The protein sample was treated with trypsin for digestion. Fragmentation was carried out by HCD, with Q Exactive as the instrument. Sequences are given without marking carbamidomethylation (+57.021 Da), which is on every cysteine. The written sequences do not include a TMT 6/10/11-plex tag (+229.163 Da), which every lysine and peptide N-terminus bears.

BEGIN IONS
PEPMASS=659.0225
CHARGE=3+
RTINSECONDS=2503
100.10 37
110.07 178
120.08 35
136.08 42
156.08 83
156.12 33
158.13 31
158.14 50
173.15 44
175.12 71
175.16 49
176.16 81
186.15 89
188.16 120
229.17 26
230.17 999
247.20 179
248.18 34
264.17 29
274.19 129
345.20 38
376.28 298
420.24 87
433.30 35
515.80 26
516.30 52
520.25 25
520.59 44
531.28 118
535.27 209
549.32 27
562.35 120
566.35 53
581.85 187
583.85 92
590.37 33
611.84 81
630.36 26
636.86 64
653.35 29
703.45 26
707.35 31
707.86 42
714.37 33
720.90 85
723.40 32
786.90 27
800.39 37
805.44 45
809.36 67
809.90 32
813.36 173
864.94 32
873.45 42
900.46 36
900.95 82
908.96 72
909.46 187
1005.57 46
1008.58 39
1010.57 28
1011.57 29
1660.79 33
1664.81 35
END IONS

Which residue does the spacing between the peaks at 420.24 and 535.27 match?
The interval measures 115.03 and matches aspartate (D), residue mass 115.03.

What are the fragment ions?
376.28 y1 +K | 562.35 y2 +W | 805.44 y4 +NE | 581.85 y5(2+) +K | 720.90 y7(2+) +YD | 420.24 b1 +W[+3.9949] | 535.27 b2 +D | 813.36 b4 +YD | 707.35 b7(2+) +KNE | 800.39 b8(2+) +W | 630.36 y6-H2O(2+) | 653.35 prec-NH3(3+) | 136.08 immonium Y | 230.17 whole tag | 707.86 b7(2+) isotope

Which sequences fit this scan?
W[+3.9949]DYDKNEWK
Assignment confidence: fairly high, 90%

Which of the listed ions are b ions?
b1, b2, b4, b7 and b8.

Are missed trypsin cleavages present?
Missed cleavages: 1; C-terminal to K5.

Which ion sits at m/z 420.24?
m/z 420.24 is due to b1, that is, the first residue (W), charge 1+.